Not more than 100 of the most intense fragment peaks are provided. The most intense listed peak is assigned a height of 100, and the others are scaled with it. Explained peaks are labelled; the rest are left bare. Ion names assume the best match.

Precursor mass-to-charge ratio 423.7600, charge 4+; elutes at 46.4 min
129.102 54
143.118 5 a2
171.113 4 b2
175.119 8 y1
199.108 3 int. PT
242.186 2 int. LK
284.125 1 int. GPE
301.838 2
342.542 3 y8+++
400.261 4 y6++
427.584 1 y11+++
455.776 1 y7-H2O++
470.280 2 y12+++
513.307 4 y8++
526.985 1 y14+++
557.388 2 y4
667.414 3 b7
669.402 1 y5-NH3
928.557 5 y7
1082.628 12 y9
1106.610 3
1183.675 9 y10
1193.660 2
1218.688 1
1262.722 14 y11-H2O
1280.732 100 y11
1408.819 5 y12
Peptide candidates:
- LGLKPTGPELELIRR 99%
Molecular formula: C76H134N22O21; Precursor mass error: +0.9 ppm; Bond coverage: 11 of 14; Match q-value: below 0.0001; Order taken from the database: L10-E11, L12-R14

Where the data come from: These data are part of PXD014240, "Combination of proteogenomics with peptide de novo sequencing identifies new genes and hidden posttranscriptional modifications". Species of origin: Sordaria macrospora. Cleavage enzyme: trypsin.